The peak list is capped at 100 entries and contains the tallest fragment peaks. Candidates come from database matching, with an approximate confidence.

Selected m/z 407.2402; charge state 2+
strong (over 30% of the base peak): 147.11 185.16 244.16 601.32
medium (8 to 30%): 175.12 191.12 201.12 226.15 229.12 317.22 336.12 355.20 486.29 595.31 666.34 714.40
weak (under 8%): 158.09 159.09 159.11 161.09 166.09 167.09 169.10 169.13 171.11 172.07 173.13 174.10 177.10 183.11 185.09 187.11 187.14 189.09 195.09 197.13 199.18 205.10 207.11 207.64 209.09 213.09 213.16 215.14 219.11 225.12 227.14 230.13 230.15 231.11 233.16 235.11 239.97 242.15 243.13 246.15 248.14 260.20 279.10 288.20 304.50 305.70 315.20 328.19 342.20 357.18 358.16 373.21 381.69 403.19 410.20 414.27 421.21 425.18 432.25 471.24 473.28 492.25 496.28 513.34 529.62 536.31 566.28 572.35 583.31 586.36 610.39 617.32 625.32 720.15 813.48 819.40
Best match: VLDLEPK
Confidence in the match: 99%
Mass error: +1.8 ppm | Cleavages seen: 6 of 6 | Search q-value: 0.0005 | Protein: Coilin (COIL, P38432) | Residues: 145-151 | Stretches of unproven order: none
Labelled peaks: 244.16: y2; 185.16: a2; 601.32: y5; 147.11: y1; 714.40: y6; 226.15: y2-H2O; 201.12: int. LD-CO; 355.20: y3-H2O; 486.29: y4; 229.12: int. LD; 213.16: b2; 215.14: int. LE-CO; 342.20: int. LDL; 373.21: y3; 328.19: b3; 358.16: int. DLE; 243.13: int. LE; 227.14: y2-NH3; 225.12: int. LE-H2O; 583.31: y5-H2O; 471.24: int. LDLE

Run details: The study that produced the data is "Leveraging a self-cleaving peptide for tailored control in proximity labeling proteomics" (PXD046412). The material is from Homo sapiens. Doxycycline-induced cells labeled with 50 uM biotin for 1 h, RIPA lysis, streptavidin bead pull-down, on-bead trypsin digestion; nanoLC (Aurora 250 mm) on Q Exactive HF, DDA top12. Sample details: material: cells; extract: streptavidin pull-down of biotinylated proteins. Digestion was done with trypsin. Measured on Q Exactive HF. Peaks come from MaxQuant's processed lists, in which most multiply charged fragments are given as 1+.